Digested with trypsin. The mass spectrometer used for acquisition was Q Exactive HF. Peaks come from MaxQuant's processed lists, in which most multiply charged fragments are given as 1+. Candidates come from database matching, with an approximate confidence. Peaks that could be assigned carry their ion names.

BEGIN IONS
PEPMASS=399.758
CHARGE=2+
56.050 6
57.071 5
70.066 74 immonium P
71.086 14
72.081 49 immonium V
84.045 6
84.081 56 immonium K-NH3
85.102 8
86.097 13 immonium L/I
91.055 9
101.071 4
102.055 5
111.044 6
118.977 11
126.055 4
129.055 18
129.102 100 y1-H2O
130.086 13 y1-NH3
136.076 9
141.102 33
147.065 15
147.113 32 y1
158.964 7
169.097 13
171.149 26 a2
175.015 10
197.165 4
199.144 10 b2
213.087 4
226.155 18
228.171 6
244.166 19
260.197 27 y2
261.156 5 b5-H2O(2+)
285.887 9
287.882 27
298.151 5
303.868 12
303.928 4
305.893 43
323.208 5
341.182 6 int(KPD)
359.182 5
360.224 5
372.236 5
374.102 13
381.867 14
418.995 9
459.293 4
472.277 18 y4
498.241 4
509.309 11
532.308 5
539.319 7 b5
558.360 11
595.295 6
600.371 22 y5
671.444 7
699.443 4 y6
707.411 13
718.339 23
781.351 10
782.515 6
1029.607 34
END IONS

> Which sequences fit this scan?
VVKPDIK (very high)